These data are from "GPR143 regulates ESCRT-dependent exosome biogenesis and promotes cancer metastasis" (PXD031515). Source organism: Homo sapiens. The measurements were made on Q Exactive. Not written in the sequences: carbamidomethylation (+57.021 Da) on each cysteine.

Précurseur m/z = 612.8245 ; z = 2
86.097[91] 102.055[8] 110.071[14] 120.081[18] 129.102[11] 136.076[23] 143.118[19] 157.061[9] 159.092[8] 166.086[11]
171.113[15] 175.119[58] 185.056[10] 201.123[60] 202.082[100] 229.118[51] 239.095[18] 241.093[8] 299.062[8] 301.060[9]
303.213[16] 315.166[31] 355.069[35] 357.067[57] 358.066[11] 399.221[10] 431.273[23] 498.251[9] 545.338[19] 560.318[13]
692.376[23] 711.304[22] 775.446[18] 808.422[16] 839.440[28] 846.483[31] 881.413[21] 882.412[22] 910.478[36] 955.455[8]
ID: SNIAFM[Oxidation]GTLVR
Conf.: 99%
Mods: oxidation on M6
Theoretical neutral mass: 1223.6332 Da
Error: +1.0 ppm
Share of listed intensity explained: 46%
Source protein: Calcium-transporting ATPase type 2C member 1 (ATP2C1, P98194)
Protein positions: 214-224
Organism: Homo sapiens
Measured neutral mass: 1223.634 Da
Stretches of unproven order: S1-N2, G7-V10
Peak identities:
202.08  b2
86.10  immonium L/I
175.12  y1
910.48  y8
315.17  b3
846.48  y8-CH4SO
839.44  y7
692.38  y6
545.34  y5
120.08  immonium F
775.45  y7-CH4SO
185.06  b2-NH3